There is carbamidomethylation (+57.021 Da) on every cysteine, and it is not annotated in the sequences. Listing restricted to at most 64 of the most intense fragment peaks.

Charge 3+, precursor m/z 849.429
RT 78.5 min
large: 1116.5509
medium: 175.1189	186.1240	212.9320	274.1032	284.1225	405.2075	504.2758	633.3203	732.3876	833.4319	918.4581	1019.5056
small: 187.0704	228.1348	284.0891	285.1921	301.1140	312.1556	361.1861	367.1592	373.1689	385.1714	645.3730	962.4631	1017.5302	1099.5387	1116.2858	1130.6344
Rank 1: GKVFNVTGDVLNGEPGETVEVTER - very high, 99%
PTMs: none; Monoisotopic mass: 2545.2660 Da; Explained intensity: 92%; Stretches of unproven order: G1-K2, F4-V6, T7-D9, N12-E14, T22-E23
Identified fragments: 175.1189 y(1) | 186.1240 b(2) | 187.0704 internal GE | 228.1348 internal LN | 274.1032 internal TGD | 284.1225 internal GEP | 285.1921 b(3) | 301.1140 internal NGE | 361.1861 internal VFN | 373.1689 internal VTGD | 385.1714 internal PGET | 405.2075 y(3) | 504.2758 y(4) | 633.3203 y(5) | 645.3730 b(6) | 732.3876 y(6) | 833.4319 y(7) | 918.4581 b(9) | 962.4631 y(8) | 1017.5302 b(10) | 1019.5056 y(9) | 1099.5387 y(10)-NH3 | 1116.5509 y(10) | 1130.6344 b(11)

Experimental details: Taxon: Microbacterium sp. LEw-1055. Conditions of this sample: strain: Viu22. Proteins were cut into peptides with trypsin. Data were collected on Q Exactive HF.